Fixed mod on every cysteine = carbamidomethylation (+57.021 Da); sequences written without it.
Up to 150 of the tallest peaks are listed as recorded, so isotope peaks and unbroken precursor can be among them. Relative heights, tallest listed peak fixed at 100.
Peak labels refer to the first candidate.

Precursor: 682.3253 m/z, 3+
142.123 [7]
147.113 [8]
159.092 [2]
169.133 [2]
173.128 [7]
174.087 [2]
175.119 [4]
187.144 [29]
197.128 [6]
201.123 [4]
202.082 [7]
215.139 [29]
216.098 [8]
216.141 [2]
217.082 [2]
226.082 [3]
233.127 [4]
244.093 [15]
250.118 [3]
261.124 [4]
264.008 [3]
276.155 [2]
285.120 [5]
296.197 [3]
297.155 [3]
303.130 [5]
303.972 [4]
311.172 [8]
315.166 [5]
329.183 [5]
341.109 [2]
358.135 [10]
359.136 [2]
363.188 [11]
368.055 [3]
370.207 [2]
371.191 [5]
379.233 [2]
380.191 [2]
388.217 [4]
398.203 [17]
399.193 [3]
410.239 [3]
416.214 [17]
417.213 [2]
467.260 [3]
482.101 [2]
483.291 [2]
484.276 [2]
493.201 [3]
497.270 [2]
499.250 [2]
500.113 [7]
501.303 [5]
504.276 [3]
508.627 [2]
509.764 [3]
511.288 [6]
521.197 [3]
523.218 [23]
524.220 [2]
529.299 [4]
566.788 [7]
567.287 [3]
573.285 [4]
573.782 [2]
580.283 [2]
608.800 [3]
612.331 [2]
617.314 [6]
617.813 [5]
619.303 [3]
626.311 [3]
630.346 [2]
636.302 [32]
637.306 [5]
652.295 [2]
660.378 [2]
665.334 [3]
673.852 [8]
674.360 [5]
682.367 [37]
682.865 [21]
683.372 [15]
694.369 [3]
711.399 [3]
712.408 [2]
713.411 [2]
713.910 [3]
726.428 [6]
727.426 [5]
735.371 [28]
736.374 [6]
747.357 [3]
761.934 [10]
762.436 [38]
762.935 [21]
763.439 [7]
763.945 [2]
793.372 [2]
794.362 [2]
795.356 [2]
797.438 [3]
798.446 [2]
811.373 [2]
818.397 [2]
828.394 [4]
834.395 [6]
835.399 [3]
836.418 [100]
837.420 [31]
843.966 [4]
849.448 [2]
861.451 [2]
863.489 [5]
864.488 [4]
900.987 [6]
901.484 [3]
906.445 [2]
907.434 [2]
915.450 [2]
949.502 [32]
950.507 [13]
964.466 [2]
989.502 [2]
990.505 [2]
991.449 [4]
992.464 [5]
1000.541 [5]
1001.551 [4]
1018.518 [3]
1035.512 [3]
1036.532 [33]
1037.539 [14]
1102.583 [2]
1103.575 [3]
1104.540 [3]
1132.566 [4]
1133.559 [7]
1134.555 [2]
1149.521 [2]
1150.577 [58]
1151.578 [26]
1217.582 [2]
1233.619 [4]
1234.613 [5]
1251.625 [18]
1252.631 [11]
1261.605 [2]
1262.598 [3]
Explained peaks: 175.12 [y1]; 504.28 [y4]; 619.30 [y5]; 747.36 [y6]; 834.40 [y7]; 992.46 [y9]; 467.26 [b5]; 811.37 [b8]; 608.80 [y11-H2O++]; 793.37 [b8-H2O]; 906.45 [b9-H2O]; 907.43 [b9-NH3]; 835.40 [y7 M+1]
Candidate: APLNAPCSLESASQDTEVR
Conf.: 0.90
Calculated mass: 2043.9531 Da | Precursor mass error: +0.5 ppm | Intensity explained: 4% | Bonds covered: 8 of 18 | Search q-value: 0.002 | Protein's organism: Bos taurus | Observed mass: 2043.954 Da

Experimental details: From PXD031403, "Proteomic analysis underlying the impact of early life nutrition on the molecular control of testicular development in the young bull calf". The sample derives from Bos taurus. Experimental condition: material: testes parenchyma. Digestion: trypsin. Measured on Q Exactive (HCD).